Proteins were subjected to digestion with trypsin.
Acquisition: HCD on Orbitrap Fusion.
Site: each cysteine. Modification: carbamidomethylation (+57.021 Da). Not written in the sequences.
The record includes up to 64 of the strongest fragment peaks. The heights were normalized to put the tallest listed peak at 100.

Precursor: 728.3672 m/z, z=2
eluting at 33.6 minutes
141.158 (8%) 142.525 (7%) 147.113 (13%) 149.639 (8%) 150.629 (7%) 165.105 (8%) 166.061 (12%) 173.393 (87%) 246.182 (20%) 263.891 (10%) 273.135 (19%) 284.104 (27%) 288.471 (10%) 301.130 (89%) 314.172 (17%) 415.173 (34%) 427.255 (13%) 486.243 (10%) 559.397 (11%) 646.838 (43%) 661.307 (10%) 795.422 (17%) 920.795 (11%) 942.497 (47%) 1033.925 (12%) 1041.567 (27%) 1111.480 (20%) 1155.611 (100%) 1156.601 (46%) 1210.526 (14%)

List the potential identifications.
- YHNVFSSFEVVK, 0.99

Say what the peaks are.
147.113 y(1), 246.182 y(2), 273.135 a(2), 301.130 b(2), 415.173 b(3), 646.838 y(11)(2+), 661.307 b(5), 795.422 y(7), 942.497 y(8), 1041.567 y(9), 1111.480 b(9), 1155.611 y(10)

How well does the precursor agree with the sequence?
theoretical_mz=728.3670; error=+0.3 ppm.